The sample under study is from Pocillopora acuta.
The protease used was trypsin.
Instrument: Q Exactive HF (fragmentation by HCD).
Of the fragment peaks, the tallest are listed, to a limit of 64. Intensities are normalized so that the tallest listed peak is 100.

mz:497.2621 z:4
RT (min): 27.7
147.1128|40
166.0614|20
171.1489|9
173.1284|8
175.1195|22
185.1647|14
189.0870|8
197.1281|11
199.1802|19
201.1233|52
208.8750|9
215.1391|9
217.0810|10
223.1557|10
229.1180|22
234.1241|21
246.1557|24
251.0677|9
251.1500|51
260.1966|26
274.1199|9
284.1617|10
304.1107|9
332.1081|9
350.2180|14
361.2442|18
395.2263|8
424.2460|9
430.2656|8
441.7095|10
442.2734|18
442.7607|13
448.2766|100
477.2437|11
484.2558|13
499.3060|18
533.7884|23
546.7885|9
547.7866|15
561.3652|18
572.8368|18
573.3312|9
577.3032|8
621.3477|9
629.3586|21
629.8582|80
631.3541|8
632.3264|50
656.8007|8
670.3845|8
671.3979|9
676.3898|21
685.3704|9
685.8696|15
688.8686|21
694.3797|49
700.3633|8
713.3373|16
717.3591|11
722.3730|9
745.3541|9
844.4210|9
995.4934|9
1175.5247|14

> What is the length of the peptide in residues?
The peptide has 17 residues.

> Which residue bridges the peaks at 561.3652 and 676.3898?
Spacing 115.0246 -> aspartate (D), residue mass 115.0269.

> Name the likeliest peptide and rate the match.
IHVDKEC(cam)LVSEDISTLK - firm, 98%

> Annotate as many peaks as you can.
147.1128  y1
260.1966  y2
361.2442  y3
448.2766  y4
561.3652  y5
676.3898  y6
251.1500  b2
350.2180  b3
441.7095  b7^2+
995.4934  b8
547.7866  b9^2+
713.3373  b12^2+
430.2656  y4-H2O
223.1557  a2
332.1081  internal-SED

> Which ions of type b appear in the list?
b2, b3, b7, b8, b9 and b12.

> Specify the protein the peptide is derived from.
MACPF domain-containing protein (pdam_00016274, A0A3M6TAS4, Pocillopora damicornis), residues 134 to 150; it is shared, with other genes numbering 1.

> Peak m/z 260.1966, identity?
The peak at m/z 260.1966 is the ion y2, which here means the last 2 residues (LK), charge 1+.